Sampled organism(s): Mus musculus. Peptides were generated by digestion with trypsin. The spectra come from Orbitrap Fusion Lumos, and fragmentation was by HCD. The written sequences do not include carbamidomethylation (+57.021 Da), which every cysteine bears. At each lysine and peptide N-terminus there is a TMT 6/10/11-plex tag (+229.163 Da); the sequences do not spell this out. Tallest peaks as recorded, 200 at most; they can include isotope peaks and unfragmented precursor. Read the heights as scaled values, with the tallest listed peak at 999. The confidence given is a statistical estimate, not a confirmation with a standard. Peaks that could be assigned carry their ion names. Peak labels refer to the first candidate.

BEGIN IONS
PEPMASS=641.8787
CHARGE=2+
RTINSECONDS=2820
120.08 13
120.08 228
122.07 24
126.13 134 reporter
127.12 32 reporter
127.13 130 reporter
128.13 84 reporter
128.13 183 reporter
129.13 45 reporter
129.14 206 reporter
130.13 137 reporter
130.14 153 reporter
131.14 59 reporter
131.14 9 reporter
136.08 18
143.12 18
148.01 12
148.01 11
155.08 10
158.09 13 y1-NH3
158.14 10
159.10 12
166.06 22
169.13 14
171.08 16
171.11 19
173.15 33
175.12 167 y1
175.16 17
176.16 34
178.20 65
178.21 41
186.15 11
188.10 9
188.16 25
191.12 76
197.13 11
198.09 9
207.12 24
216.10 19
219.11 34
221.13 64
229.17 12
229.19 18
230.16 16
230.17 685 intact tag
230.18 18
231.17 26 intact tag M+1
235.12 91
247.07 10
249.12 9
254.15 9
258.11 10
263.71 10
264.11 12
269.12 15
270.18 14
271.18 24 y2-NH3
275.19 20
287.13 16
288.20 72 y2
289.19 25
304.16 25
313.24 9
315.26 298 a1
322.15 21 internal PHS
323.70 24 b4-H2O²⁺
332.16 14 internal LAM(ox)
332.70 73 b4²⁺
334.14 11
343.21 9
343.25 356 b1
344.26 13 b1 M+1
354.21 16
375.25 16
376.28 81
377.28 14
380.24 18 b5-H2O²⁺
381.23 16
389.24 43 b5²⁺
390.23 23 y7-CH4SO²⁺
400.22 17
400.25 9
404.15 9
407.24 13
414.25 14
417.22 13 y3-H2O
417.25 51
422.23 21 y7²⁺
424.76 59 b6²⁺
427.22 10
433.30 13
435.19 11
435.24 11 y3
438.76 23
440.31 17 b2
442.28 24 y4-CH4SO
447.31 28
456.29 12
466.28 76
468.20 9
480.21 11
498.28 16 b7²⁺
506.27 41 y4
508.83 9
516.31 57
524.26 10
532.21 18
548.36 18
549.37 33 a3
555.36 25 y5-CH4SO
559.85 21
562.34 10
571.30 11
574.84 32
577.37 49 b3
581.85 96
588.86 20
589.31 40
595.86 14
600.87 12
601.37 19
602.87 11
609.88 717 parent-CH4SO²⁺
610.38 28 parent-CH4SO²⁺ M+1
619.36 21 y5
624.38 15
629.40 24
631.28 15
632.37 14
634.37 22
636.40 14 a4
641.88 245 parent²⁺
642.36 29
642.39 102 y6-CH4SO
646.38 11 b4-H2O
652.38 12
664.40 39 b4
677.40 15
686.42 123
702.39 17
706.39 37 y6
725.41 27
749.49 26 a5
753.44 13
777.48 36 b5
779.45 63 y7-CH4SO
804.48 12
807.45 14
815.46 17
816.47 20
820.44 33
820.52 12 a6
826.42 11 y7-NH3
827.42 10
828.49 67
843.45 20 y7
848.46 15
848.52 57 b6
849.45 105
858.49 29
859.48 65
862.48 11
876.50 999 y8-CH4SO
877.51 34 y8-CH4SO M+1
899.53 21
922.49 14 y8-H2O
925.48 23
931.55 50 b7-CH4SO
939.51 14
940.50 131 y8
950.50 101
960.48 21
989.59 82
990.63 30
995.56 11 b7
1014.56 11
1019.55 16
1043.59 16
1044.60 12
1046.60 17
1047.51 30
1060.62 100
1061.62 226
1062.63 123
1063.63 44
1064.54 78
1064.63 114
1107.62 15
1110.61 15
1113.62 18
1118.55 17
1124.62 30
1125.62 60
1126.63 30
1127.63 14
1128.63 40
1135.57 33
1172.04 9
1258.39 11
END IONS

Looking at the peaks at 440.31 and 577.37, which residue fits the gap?
Subtraction gives 137.06, which matches the residue mass of histidine (H) (137.06).

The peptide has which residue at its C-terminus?
R, that is, arginine.

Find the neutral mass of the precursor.
Neutral mass = 2 × (m/z − 1.00728) = 1281.743 Da.

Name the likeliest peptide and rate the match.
{"LPHSLAM(ox)IR": 0.99}

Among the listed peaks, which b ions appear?
b1, b2, b3, b4, b5, b6 and b7.

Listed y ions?
y1, y2, y3, y4, y5, y6, y7 and y8.

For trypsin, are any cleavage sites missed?
Count: 0.

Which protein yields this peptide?
Peroxisomal bifunctional enzyme (Ehhadh, Q9DBM2), residues 7 to 15.